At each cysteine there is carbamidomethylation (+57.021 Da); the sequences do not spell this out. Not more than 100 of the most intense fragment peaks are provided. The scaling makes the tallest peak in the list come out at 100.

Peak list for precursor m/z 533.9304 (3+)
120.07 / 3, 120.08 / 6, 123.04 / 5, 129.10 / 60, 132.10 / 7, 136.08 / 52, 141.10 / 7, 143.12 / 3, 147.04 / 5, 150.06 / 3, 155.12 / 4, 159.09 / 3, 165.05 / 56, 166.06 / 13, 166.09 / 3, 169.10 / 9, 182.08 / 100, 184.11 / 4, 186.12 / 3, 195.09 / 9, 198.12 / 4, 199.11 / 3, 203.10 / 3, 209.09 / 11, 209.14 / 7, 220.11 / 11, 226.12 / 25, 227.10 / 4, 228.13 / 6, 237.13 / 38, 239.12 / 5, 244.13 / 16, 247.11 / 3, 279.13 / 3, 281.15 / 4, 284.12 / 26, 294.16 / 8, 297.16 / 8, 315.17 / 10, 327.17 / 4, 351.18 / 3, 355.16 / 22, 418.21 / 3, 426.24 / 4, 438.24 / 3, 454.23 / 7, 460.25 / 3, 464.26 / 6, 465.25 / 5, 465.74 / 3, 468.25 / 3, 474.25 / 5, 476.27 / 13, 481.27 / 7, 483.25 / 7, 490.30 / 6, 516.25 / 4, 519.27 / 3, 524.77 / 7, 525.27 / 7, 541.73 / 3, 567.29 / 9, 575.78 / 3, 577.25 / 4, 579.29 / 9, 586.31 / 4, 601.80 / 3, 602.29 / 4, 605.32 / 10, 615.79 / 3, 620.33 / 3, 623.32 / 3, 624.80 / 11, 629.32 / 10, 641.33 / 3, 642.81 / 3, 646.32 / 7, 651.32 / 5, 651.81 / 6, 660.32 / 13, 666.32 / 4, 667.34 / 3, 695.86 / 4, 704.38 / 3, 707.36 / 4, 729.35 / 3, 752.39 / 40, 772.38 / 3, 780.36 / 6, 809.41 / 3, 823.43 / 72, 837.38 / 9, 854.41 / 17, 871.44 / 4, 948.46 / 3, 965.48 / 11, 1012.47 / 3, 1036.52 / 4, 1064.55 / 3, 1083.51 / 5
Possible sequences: {"VHGGLDSNGKPADAVY": 0.99}
Modifications: none; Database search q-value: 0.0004; From protein: Ras GTPase-activating protein-binding protein 1 (G3BP1, Q13283); Organism: Homo sapiens
Peak identities:
182.08  y1
136.08  Y immonium
237.13  b2
284.12  int PAD
355.16  int PADA
660.32  b14(2+)
624.80  b13(2+)
965.48  b10
837.38  b9
567.29  b12(2+)
579.29  b6
294.16  b3
454.23  int PADAV
209.14  a2
464.26  b5
228.13  int GGL
780.36  b8
651.81  b14-H2O(2+) isotope
651.32  b14-H2O(2+)
281.15  y2
666.32  b7
615.79  b13-H2O(2+)
351.18  b4

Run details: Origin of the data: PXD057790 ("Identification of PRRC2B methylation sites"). The sample was obtained from Homo sapiens. The sample: strain: HEK 293T; extract: chymotrypsin digest. Digestion: chymotrypsin. Fragment spectra were generated by HCD and measured on Q Exactive.